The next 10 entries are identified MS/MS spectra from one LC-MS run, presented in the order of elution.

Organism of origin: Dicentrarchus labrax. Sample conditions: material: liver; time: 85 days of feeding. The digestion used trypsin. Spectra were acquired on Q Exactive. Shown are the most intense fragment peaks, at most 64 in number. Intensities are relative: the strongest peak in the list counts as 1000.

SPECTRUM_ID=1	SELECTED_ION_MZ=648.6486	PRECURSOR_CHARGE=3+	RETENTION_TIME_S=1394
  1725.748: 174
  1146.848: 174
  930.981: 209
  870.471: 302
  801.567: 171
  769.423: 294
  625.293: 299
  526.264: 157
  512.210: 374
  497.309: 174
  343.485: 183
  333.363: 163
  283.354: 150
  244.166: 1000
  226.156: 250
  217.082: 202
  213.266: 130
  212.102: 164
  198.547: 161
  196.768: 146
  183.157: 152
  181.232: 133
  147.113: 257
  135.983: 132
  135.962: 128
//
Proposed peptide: SESAHISSSSTTGTNPGVPK
Assignment confidence: strong, 90%
Theoretical neutral mass: 1942.9232 Da; Source protein: Signal-induced proliferation-associated 1 like 1 (sipa1l1, A0A8P4K703); Protein's organism: Dicentrarchus labrax
Peak annotations: 147.113 -> y1 +K | 244.166 -> y2 +P | 497.309 -> y5 +PGV | 769.423 -> y8 +GTN | 870.471 -> y9 +T | 217.082 -> b2 +SE | 512.210 -> b5 +SAH | 625.293 -> b6 +I | 226.156 -> y2-H2O | 212.102 -> NP internal

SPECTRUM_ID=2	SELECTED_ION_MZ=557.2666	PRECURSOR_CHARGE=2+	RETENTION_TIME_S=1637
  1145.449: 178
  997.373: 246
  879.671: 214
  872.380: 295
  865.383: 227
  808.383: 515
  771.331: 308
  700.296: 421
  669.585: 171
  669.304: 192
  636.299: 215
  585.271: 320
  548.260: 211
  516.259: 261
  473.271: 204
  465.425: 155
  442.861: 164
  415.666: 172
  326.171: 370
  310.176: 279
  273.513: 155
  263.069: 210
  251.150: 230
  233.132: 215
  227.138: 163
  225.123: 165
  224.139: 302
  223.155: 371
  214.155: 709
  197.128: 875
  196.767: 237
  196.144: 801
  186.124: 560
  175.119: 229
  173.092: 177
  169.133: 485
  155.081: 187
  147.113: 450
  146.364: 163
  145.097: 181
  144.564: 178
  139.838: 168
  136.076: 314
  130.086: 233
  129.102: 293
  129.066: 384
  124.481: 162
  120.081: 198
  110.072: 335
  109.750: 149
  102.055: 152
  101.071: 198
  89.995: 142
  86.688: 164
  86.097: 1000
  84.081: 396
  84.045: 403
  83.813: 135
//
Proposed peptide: QITADM(+15.99)QYK
Assignment confidence: very strong, 99%
Theoretical neutral mass: 1112.5172 Da; Source protein: ADP/ATP translocase (si:dkey-251i10.1, A0A8C4DYR1); Protein's organism: Dicentrarchus labrax
Peak annotations: 147.113 -> y1 +K | 310.176 -> y2 +Y | 585.271 -> y4 +M(+15.99)Q | 700.296 -> y5 +D | 771.331 -> y6 +A | 872.380 -> y7 +T | 129.102 -> y1-H2O | 130.086 -> y1-NH3 | 636.299 -> y5-CH4SO | 808.383 -> y7-CH4SO | 224.139 -> b2-H2O | 225.123 -> b2-NH3 | 326.171 -> b3-NH3 | 101.071 -> a1 | 214.155 -> a2 | 548.260 -> p-H2O 2+ | 84.045 -> immonium Q-NH3 | 84.081 -> immonium K-NH3 | 86.097 -> immonium L/I | 136.076 -> immonium Y

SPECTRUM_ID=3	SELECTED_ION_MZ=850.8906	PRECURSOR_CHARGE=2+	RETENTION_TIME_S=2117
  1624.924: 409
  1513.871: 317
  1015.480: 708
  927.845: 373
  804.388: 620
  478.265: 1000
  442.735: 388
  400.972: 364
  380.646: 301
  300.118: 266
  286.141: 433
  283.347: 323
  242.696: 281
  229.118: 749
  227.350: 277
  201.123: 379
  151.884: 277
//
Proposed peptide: VEGTPSDPNPNDPYAK
Assignment confidence: strong, 90%
Theoretical neutral mass: 1699.7689 Da; Source protein: GDP-mannose pyrophosphorylase Aa (gmppaa, A0A8C4I1U1); Protein's organism: Dicentrarchus labrax
Peak annotations: 478.265 -> y4 | 804.388 -> y7 +PND | 1015.480 -> y9 +PN | 229.118 -> b2 +VE | 286.141 -> b3 +G | 201.123 -> a2 | 300.118 -> PSD internal

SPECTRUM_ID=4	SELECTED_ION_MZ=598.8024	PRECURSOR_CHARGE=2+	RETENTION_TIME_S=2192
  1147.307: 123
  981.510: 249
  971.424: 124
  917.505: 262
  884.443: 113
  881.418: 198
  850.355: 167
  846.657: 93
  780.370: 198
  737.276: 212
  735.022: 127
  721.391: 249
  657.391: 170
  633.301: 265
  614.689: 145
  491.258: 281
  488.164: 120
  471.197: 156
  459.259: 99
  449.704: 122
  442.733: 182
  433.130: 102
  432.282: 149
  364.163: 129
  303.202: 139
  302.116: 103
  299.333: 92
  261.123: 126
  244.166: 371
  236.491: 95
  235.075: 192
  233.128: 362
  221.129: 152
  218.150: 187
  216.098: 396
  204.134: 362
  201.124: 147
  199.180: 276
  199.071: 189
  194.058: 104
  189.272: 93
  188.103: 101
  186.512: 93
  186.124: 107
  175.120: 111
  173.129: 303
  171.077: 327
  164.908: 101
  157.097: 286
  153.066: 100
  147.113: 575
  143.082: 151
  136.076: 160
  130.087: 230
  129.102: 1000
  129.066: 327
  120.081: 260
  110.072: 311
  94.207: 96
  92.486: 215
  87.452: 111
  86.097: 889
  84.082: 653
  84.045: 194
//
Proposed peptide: TNPYAM(+15.99)ATIAK
Assignment confidence: very strong, 99%
Theoretical neutral mass: 1195.5907 Da; Source protein: phosphoenolpyruvate carboxykinase (GTP) (pck2, A0A8C4DW15); Protein's organism: Dicentrarchus labrax
Peak annotations: 147.113 -> y1 +K | 218.150 -> y2 +A | 432.282 -> y4 +TI | 721.391 -> y7 +AM(+15.99)A | 442.733 -> y8 2+ +Y | 981.510 -> y9 +P | 491.258 -> y9 2+ | 216.098 -> b2 +TN | 129.102 -> y1-H2O | 130.087 -> y1-NH3 | 201.124 -> y2-NH3 | 657.391 -> y7-CH4SO | 917.505 -> y9-CH4SO | 459.259 -> y9-CH4SO 2+ | 199.071 -> b2-NH3 | 188.103 -> a2 | 84.082 -> immonium K-NH3 | 86.097 -> immonium L/I | 136.076 -> immonium Y

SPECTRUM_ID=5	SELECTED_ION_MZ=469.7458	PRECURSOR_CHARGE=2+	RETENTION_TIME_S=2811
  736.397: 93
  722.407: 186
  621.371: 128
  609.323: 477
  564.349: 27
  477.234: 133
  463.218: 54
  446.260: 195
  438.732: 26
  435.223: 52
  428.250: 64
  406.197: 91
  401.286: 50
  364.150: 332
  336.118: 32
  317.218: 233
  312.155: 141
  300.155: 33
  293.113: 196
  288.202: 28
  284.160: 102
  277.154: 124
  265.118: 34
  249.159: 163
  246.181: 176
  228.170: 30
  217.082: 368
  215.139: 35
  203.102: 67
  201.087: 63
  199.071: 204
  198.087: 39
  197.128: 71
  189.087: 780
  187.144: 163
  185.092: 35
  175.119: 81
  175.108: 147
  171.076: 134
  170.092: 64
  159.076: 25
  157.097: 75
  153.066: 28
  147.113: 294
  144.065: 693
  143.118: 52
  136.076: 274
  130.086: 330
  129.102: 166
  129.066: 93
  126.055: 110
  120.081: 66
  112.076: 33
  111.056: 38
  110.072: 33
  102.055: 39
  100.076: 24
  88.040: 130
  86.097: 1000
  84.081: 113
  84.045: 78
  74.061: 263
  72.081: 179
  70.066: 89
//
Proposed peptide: DTLYEAVK
Assignment confidence: very strong, 99%
Theoretical neutral mass: 937.4757 Da; Source protein: Ribosomal protein (rpl10a, A0A8C4GSZ2); Protein's organism: Dicentrarchus labrax
Peak annotations: 147.113 -> y1 +K | 246.181 -> y2 +V | 317.218 -> y3 +A | 446.260 -> y4 +E | 609.323 -> y5 +Y | 722.407 -> y6 +L | 217.082 -> b2 +DT | 129.102 -> y1-H2O | 130.086 -> y1-NH3 | 228.170 -> y2-H2O | 428.250 -> y4-H2O | 199.071 -> b2-H2O | 312.155 -> b3-H2O | 88.040 -> a1 | 189.087 -> a2 | 187.144 -> TL-CO internal | 197.128 -> TL-H2O internal | 201.087 -> EA internal | 215.139 -> TL internal | 249.159 -> LY-CO internal | 265.118 -> YE-CO internal | 277.154 -> LY internal | 293.113 -> YE internal | 300.155 -> EAV internal | 364.150 -> YEA internal | 406.197 -> LYE internal | 463.218 -> YEAV internal | 477.234 -> LYEA internal | 72.081 -> immonium V | 74.061 -> immonium T | 84.045 -> immonium E-H2O | 84.081 -> immonium K-NH3 | 86.097 -> immonium L/I | 102.055 -> immonium E | 136.076 -> immonium Y

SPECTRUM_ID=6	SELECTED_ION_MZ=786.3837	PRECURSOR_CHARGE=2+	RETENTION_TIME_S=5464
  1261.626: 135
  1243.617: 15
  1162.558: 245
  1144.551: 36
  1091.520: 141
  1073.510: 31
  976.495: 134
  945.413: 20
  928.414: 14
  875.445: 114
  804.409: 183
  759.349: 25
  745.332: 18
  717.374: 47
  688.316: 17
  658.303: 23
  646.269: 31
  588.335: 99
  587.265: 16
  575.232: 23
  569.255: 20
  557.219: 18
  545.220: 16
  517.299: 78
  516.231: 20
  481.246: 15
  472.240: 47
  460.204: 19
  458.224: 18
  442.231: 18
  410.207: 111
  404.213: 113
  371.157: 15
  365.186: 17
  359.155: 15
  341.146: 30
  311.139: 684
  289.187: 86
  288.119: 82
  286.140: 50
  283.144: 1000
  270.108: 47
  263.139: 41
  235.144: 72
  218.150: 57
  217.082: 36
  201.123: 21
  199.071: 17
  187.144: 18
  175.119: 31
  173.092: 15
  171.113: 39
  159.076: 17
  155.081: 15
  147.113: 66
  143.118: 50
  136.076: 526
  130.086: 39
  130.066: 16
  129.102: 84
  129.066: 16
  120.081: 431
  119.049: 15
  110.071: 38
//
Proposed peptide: FYVADTASEALDAAK
Assignment confidence: very strong, 99%
Theoretical neutral mass: 1570.7515 Da; Source protein: Succinate--CoA ligase [GDP-forming] subunit beta, mitochondrial (SUCLG2, A0A8P4GB30); Protein's organism: Dicentrarchus labrax
Peak annotations: 147.113 -> y1 +K | 218.150 -> y2 +A | 289.187 -> y3 +A | 404.213 -> y4 +D | 517.299 -> y5 +L | 588.335 -> y6 +A | 717.374 -> y7 +E | 804.409 -> y8 +S | 875.445 -> y9 +A | 976.495 -> y10 +T | 1091.520 -> y11 +D | 1162.558 -> y12 +A | 1261.626 -> y13 +V | 311.139 -> b2 +FY | 410.207 -> b3 +V | 481.246 -> b4 +A | 129.102 -> y1-H2O | 130.086 -> y1-NH3 | 201.123 -> y2-NH3 | 1073.510 -> y11-H2O | 1144.551 -> y12-H2O | 1243.617 -> y13-H2O | 283.144 -> a2 | 143.118 -> VA-CO internal | 155.081 -> TA-H2O internal | 159.076 -> AS internal | 171.113 -> VA internal | 173.092 -> TA internal | 199.071 -> DT-H2O internal | 217.082 -> DT internal | 235.144 -> YV-CO internal | 263.139 -> YV internal | 270.108 -> ADT-H2O internal | 286.140 -> VAD internal | 288.119 -> ADT internal | 359.155 -> ADTA internal | 120.081 -> immonium F | 136.076 -> immonium Y

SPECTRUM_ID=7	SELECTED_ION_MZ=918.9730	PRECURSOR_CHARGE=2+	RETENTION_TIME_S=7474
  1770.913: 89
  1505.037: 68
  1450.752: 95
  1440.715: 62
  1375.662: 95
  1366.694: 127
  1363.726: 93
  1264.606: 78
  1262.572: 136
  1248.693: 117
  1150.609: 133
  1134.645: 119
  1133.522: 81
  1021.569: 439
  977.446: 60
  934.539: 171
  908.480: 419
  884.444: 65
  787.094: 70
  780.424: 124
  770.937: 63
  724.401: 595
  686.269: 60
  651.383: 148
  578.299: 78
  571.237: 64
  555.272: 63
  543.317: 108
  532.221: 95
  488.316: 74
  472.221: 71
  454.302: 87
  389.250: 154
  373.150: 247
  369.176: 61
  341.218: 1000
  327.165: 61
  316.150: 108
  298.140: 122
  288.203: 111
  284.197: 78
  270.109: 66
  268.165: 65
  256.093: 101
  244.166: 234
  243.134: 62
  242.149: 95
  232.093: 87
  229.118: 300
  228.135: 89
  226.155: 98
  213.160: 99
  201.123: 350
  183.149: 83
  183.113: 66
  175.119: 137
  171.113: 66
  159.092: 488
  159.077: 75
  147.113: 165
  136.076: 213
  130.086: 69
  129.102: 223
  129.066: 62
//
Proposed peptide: LDSASDNIIQEYVTLR
Assignment confidence: very strong, 99%
Theoretical neutral mass: 1835.9265 Da; Source protein: Plectin b (plecb, A0A8C4DZ82); Protein's organism: Dicentrarchus labrax
Peak annotations: 175.119 -> y1 +R | 288.203 -> y2 +L | 389.250 -> y3 +T | 488.316 -> y4 +V | 651.383 -> y5 +Y | 780.424 -> y6 +E | 908.480 -> y7 +Q | 1021.569 -> y8 +I | 1134.645 -> y9 +I | 1248.693 -> y10 +N | 1363.726 -> y11 +D | 1450.752 -> y12 +S | 229.118 -> b2 +LD | 316.150 -> b3 +S | 298.140 -> b3-H2O | 369.176 -> b4-H2O | 571.237 -> b6-H2O | 686.269 -> b7-NH3 | 201.123 -> a2 | 341.218 -> NII internal | 136.076 -> immonium Y

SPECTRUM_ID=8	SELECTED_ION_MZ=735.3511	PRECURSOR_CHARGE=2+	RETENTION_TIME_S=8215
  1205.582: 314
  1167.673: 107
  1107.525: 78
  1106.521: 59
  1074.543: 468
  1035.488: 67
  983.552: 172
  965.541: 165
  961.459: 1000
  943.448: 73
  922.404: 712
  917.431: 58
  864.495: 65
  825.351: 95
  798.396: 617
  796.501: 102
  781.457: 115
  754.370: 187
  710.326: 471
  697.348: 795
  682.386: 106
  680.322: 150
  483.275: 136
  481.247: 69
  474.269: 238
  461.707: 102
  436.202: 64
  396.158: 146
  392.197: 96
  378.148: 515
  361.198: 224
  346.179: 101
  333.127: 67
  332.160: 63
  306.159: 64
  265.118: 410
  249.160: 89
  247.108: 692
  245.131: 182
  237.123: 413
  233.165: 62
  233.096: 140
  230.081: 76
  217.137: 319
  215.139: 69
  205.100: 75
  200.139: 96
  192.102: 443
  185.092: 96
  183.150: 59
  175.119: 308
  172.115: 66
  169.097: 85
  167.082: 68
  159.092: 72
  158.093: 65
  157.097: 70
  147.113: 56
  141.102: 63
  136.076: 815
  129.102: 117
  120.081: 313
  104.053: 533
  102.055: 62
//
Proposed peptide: YTMLYTPFFMR
Assignment confidence: very strong, 99%
Theoretical neutral mass: 1468.6883 Da; Source protein: Serine--tRNA ligase, cytoplasmic (sars1, A0A8P4GMJ5); Protein's organism: Dicentrarchus labrax
Peak annotations: 175.119 -> y1 +R | 306.159 -> y2 +M | 697.348 -> y5 +PFF | 798.396 -> y6 +T | 961.459 -> y7 +Y | 1074.543 -> y8 +L | 1205.582 -> y9 +M | 265.118 -> b2 +YT | 396.158 -> b3 +M | 158.093 -> y1-NH3 | 436.202 -> y3-NH3 | 680.322 -> y5-NH3 | 943.448 -> y7-H2O | 247.108 -> b2-H2O | 378.148 -> b3-H2O | 237.123 -> a2 | 205.100 -> TM-CO internal | 217.137 -> ML-CO internal | 233.096 -> TM internal | 245.131 -> ML internal | 346.179 -> TML internal | 392.197 -> PFF internal | 104.053 -> immonium M | 120.081 -> immonium F | 136.076 -> immonium Y

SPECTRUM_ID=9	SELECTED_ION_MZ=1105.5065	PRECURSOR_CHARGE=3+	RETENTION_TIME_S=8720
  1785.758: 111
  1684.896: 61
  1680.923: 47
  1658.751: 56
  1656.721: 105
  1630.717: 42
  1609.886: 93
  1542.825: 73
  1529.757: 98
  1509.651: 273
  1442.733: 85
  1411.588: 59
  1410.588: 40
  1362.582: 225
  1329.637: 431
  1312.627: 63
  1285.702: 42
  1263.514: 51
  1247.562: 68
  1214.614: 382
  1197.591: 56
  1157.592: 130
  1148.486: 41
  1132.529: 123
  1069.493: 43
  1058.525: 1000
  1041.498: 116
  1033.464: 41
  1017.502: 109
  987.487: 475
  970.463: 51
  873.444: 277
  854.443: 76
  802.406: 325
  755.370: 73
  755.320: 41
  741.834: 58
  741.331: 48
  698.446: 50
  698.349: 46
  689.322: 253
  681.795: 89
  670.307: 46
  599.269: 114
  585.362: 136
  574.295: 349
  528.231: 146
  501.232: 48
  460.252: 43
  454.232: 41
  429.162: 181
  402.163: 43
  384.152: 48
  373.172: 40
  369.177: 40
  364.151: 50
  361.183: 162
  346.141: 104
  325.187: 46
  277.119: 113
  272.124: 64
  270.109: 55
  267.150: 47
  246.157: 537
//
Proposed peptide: VGPDTERVYDDDFFESLDGVANALDNVDAR
Assignment confidence: very strong, 99%
Theoretical neutral mass: 3313.5011 Da
Peak annotations: 246.157 -> y2 +AR | 361.183 -> y3 +D | 460.252 -> y4 +V | 574.295 -> y5 +N | 689.322 -> y6 +D | 802.406 -> y7 +L | 873.444 -> y8 +A | 987.487 -> y9 +N | 1058.525 -> y10 +A | 1157.592 -> y11 +V | 1214.614 -> y12 +G | 1329.637 -> y13 +D | 1442.733 -> y14 +L | 1529.757 -> y15 +S | 369.177 -> b4 | 599.269 -> b6 +TE | 755.370 -> b7 +R | 854.443 -> b8 +V | 1017.502 -> b9 +Y | 1132.529 -> b10 +D | 1247.562 -> b11 +D | 1362.582 -> b12 +D | 681.795 -> b12 2+ | 1509.651 -> b13 +F | 1656.721 -> b14 +F | 1785.758 -> b15 +E | 970.463 -> y9-NH3 | 1041.498 -> y10-NH3 | 1197.591 -> y12-NH3 | 1312.627 -> y13-NH3 | 270.109 -> GPD internal | 272.124 -> DGV internal | 277.119 -> FE internal | 346.141 -> FES-H2O internal | 364.151 -> FES internal | 373.172 -> SLDG internal | 698.349 -> PDTERV internal

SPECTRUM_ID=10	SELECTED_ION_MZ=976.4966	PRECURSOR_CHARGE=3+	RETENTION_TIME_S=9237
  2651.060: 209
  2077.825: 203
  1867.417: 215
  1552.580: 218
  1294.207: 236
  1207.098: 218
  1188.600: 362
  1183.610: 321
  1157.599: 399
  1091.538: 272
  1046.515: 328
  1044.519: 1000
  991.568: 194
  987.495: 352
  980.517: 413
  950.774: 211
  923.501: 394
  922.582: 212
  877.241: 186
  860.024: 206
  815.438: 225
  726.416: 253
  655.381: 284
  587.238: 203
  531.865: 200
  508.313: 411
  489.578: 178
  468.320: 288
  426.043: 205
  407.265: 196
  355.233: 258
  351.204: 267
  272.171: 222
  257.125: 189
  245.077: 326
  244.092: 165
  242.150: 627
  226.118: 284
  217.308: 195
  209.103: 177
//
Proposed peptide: IQLINNMLDQVDEMIIGGGM(+15.99)AFTFLK
Assignment confidence: strong, 90%
Theoretical neutral mass: 2926.4643 Da; Source protein: Phosphoglycerate kinase (pgk1, A0A8C4IFY6); Protein's organism: Dicentrarchus labrax
Peak annotations: 407.265 -> y3 +FLK | 508.313 -> y4 +T | 655.381 -> y5 +F | 726.416 -> y6 +A | 987.495 -> y9 +GGM(+15.99) | 1044.519 -> y10 +G | 1157.599 -> y11 +I | 242.150 -> b2 +IQ | 355.233 -> b3 +L | 468.320 -> b4 +I | 1183.610 -> b10 | 980.517 -> y10-CH4SO | 923.501 -> b8-NH3 | 244.092 -> DQ internal | 245.077 -> DE internal